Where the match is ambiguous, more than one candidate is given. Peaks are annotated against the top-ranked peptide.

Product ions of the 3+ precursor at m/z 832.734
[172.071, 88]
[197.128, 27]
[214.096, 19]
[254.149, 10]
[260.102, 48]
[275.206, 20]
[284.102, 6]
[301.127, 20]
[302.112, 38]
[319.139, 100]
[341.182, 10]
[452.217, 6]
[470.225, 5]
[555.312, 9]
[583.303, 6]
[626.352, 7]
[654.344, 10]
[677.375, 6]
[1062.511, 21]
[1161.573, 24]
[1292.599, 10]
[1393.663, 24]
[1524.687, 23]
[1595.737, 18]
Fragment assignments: y2 (275.206) | y8 (1062.511) | y9 (1161.573) | y10 (1292.599) | y11 (1393.663) | y12 (1524.687) | y13 (1595.737) | b2 (172.071) | b3 (319.139) | b3-H2O (301.127) | b3-NH3 (302.112) | int(PV) (197.128) | int(PVG) (254.149) | int(PVGSEL) (583.303)
Suggested sequence: NGFPVGSELAMTMVEQEC(cam)QIKK (high, 90%)
Chemical formula: C106H174N28O35S3
Monoisotopic mass: 2495.1859 Da
Bonds covered: 9 of 21
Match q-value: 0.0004
Neutral mass: 2495.180 Da

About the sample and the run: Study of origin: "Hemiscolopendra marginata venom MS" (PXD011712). Species of origin: Hemiscolopendra marginata. The digesting enzyme was trypsin. Mass spectrometer used: Q Exactive.